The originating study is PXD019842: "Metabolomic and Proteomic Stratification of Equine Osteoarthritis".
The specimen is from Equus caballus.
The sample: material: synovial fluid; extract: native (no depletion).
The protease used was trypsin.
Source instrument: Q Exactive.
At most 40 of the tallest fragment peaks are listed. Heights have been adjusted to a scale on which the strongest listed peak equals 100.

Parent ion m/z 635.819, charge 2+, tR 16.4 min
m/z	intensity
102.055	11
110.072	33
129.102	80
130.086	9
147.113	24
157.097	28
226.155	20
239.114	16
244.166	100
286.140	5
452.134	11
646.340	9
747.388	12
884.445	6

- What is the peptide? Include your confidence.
  GVETHTATTEPK 99%

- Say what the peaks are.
  immonium E (102.06), immonium H (110.07), a2 (129.10), y1-NH3 (130.09), y1 (147.11), b2 (157.10), y2-H2O (226.16), int(TH) (239.11), y2 (244.17), b3 (286.14), y6 (646.34), y7 (747.39), y8 (884.45)